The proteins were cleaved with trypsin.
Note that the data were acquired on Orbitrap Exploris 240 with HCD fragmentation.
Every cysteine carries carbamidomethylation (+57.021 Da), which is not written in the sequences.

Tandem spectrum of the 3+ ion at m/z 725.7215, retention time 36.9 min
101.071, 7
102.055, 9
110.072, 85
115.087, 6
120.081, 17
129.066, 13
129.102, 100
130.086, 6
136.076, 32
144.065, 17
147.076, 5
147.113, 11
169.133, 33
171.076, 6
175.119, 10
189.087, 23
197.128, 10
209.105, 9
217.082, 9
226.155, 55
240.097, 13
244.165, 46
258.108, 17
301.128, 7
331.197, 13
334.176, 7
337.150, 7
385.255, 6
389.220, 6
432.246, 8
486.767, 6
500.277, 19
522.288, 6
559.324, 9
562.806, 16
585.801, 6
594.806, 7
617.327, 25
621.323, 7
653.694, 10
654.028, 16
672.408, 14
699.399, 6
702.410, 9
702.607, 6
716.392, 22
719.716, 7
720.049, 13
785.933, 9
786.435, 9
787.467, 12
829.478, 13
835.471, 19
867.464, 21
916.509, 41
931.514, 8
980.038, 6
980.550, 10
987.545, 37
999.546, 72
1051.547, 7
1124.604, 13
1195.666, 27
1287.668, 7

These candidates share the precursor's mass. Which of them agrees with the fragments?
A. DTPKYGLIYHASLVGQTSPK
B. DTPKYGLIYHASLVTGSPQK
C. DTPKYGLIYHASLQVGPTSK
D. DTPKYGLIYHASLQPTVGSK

Best fit: A
b and y ions matched to peaks: 19 for A, 16 for B, 16 for C and 15 for D.

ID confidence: 99%
Fragment assignments:
- y1-H2O, 129.10
- imm(H), 110.07
- y2-H2O, 226.16
- y2, 244.17
- y9, 916.51
- y10, 987.55
- imm(Y), 136.08
- y6, 617.33
- a2, 189.09
- y7, 716.39
- y16++, 867.46
- y18+++ isotope, 654.03
- y11++, 562.81
- internal PKYGLI, 672.41
- y3, 331.20
- y11, 1124.60
- y8, 829.48
- precursor-NH3+++, 720.05
- y1, 147.11
- y18+++, 653.69
- b2, 217.08
- internal PKYGL, 559.32
- y15++ isotope, 786.44
- internal HA, 209.11
- y15++, 785.93
- y17++, 931.51
- y4, 432.25
- b10++, 594.81
- b11-H2O++, 621.32
- internal YGL, 334.18
- y12, 1287.67
- precursor-H2O+++, 719.72
- imm(Q), 101.07
- internal YH, 301.13
- b9, 1051.55
- y18++, 980.04
- internal PKY, 389.22
- b10-H2O++, 585.80
- y1-NH3, 130.09